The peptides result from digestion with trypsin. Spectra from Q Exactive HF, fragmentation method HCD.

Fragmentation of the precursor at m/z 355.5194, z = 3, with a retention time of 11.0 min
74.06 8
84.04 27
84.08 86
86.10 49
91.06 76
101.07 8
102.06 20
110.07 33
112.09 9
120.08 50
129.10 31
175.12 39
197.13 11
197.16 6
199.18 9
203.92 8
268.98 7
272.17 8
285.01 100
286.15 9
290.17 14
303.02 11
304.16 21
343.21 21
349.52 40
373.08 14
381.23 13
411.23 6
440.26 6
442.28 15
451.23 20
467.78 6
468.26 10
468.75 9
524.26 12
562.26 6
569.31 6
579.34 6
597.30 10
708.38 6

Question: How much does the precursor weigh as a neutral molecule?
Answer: 1063.536 Da, i.e. (m/z − 1.00728) × 3.

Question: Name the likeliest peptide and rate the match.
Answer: QLRSEFER
Certainty: 98%

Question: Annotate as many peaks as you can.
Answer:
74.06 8 unassigned
84.04 27 Imm-E-H2O
84.08 86 unassigned
86.10 49 Imm-L/I
91.06 76 unassigned
101.07 8 a1
102.06 20 Imm-E
110.07 33 unassigned
112.09 9 Imm-R-NH3
120.08 50 Imm-F
129.10 31 unassigned
175.12 39 y1
197.13 11 unassigned
197.16 6 unassigned
199.18 9 unassigned
203.92 8 unassigned
268.98 7 unassigned
272.17 8 unassigned
285.01 100 unassigned
286.15 9 y2-H2O
290.17 14 unassigned
303.02 11 unassigned
304.16 21 y2
343.21 21 unassigned
349.52 40 p-H2O+++
373.08 14 unassigned
381.23 13 b3-NH3
411.23 6 unassigned
440.26 6 unassigned
442.28 15 unassigned
451.23 20 y3
467.78 6 unassigned
468.26 10 b4-NH3
468.75 9 y7++
524.26 12 unassigned
562.26 6 y4-H2O
569.31 6 unassigned
579.34 6 unassigned
597.30 10 b5-NH3
708.38 6 unassigned

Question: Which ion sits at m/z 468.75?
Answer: The signal at m/z 468.75 is annotated y7++: the last 7 residues (LRSEFER), charge 2+.